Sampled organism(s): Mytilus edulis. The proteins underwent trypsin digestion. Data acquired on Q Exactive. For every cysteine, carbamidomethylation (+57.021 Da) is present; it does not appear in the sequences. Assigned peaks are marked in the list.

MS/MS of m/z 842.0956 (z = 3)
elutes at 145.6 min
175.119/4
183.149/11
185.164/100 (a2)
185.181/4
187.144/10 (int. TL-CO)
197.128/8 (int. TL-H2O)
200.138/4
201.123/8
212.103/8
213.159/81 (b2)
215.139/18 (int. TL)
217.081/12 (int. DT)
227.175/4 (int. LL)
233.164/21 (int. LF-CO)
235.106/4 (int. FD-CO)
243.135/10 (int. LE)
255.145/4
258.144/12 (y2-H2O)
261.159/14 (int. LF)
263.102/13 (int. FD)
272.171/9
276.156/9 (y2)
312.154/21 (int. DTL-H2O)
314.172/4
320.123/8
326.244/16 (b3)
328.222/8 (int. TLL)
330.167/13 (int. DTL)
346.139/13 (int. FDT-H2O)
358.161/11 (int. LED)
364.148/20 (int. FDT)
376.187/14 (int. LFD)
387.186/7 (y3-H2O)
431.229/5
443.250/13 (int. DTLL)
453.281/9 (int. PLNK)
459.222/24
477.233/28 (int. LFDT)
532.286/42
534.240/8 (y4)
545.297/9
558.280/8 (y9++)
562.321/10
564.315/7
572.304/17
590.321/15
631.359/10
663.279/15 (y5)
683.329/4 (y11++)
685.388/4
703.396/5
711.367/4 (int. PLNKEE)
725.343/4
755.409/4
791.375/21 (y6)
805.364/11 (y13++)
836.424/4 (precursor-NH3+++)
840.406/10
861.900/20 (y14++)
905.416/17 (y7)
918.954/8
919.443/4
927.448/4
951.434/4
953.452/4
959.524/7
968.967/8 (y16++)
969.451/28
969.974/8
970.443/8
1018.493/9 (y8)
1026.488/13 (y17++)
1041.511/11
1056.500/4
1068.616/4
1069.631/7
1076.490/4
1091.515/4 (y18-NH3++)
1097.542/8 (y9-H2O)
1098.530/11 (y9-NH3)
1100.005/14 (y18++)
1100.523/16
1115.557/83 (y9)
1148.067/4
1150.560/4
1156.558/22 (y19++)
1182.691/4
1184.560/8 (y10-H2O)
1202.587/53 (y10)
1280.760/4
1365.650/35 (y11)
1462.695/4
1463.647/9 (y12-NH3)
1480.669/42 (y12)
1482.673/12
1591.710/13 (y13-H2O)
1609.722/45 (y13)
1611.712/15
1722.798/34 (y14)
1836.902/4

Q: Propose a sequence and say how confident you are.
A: {"IVLFDTLLEDYSPLNKEEEEK": "99%"}

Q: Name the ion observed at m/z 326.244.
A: What appears at m/z 326.244 is b3, namely the first 3 residues (IVL), charge 1+.

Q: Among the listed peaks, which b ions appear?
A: b2 and b3.

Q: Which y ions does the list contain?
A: y2, y4, y5, y6, y7, y8, y9, y10, y11, y12, y13, y14, y16, y17, y18 and y19.